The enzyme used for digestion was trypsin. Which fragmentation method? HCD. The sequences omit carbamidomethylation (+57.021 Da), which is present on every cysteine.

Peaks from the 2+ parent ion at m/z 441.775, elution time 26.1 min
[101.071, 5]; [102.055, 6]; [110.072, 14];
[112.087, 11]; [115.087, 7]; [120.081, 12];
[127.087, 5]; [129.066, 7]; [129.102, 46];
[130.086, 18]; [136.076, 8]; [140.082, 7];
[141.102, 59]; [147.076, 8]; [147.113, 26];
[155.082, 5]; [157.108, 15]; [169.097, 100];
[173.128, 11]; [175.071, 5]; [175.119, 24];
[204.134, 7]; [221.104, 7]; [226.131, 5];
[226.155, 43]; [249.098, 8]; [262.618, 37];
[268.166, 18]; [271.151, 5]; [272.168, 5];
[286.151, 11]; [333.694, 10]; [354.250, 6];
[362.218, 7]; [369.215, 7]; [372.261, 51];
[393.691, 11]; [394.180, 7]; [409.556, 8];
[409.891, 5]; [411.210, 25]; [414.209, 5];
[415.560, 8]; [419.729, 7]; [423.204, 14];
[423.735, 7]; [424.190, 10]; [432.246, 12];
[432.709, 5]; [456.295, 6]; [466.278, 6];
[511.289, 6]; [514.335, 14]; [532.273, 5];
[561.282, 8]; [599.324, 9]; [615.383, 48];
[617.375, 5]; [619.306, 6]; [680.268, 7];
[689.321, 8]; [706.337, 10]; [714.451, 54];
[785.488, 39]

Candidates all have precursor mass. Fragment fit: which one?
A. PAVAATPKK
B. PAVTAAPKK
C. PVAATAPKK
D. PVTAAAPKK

B, namely PAVTAAPKK. Compare the matched b and y ions: 8 for A, 10 for B, 6 for C and 6 for D.

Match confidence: confident
What each peak is:
  169.097 b2
  141.102 a2
  714.451 y7
  372.261 y3
  615.383 y6
  129.102 y1-H2O
  226.155 int(PK)
  785.488 y8
  147.113 y1
  130.086 y1-NH3
  268.166 b3
  514.335 y5
  369.215 b4
  511.289 b6
  354.250 y3-H2O